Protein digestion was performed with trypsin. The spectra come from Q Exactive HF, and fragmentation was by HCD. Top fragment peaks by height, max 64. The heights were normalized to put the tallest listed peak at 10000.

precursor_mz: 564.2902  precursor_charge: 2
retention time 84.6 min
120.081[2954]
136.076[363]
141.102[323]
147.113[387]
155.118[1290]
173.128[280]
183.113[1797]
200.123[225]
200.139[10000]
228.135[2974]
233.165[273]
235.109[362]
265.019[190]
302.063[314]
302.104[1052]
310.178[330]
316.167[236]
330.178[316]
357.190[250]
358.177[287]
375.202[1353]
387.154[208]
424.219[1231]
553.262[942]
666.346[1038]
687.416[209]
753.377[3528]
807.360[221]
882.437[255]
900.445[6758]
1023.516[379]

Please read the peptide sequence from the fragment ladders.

Precursor neutral mass is 1126.566 Da (m/z 564.2902, charge state 2+).

y series, read from the C-terminus, starting from water plus a proton (19.018):
y1 147.113: +128.095 = K
y2 310.178: +163.065 = Y
y3 424.219: +114.041 = N
y4 553.262: +129.043 = E
y5 666.346: +113.084 = L/I
y6 753.377: +87.031 = S
y7 900.445: +147.068 = F
From the last y ion to the intact peptide (MH+): 227.13 = a gap, perhaps A + R, or L/I + N, or Q + V

Stepping through the b ions from the N-terminus, beginning from a proton (1.007):
b2 228.135: +227.128 = a gap, perhaps A + R, or L/I + N, or Q + V
b3 375.202: +147.067 = F

Putting the steps together: <gap 227.128>FSLENYK. This is not a full sequence. I and L are not distinguished.

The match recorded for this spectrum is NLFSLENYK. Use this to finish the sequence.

The gap of 227.128 is NL, calculated 227.127.
Its calculated mass is 1126.566 Da, and the precursor gives 1126.566.

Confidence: confident
Annotation:
  147.113 y1 +K
  310.178 y2 +Y
  424.219 y3 +N
  553.262 y4 +E
  666.346 y5 +L
  753.377 y6 +S
  900.445 y7 +F
  228.135 b2 +NL
  375.202 b3 +F
  882.437 y7-H2O
  357.190 b3-H2O
  358.177 b3-NH3
  200.139 a2
  235.109 int FS
  120.081 Imm-F
  136.076 Imm-Y